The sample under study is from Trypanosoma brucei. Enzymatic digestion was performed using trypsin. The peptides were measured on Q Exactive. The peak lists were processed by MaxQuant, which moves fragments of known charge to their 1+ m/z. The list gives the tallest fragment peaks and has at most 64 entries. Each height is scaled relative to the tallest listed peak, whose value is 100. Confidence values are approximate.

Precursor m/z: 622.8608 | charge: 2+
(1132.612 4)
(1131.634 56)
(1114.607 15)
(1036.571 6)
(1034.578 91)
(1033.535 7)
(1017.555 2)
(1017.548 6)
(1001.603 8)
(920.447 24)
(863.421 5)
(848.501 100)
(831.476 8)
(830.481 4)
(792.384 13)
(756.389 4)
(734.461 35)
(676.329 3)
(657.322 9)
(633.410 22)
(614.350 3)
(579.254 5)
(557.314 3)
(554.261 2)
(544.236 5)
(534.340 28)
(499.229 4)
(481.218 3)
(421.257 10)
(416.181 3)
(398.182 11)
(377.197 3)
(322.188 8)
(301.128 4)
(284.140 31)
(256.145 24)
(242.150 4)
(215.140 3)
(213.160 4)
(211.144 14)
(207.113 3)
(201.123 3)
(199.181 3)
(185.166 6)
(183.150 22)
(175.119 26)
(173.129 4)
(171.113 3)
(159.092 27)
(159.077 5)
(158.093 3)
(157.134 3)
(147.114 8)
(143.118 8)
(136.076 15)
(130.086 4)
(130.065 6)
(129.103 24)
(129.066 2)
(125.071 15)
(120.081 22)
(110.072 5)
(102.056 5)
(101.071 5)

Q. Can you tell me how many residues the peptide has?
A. 10 residues.

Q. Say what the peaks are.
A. y1 +R = 175.119, y2 +F = 322.188, y3 +V = 421.257, y4 +L = 534.340, y5 +V = 633.410, y6 +T = 734.461, y7 +N = 848.501, y8 +W = 1034.578, y9 +P = 1131.634, b2 +LP = 211.144, y1-NH3 = 158.093, y7-NH3 = 831.476, y8-NH3 = 1017.555, y9-NH3 = 1114.607, y9-H2O(2+) = 557.314, a2 = 183.150, precursor-NH3(2+) = 614.350, TV-CO internal = 173.129, VL-CO internal = 185.166, TV internal = 201.123, VL internal = 213.160, PW-CO internal = 256.145, PW internal = 284.140, WN internal = 301.128, PWN internal = 398.182, PWNT internal = 499.229, immonium F = 120.081, immonium W = 159.092

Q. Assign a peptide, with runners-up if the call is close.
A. LPWNTVLVFR
Confidence: 0.99

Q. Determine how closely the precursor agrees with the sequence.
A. The calculated m/z equals 622.8611; accordingly, the error equals -0.5 ppm.

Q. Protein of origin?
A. Uncharacterized protein (Tb07.27E10.150, Q57ZJ0), residues 601 to 610.

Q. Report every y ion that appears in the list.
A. y1, y2, y3, y4, y5, y6, y7, y8 and y9.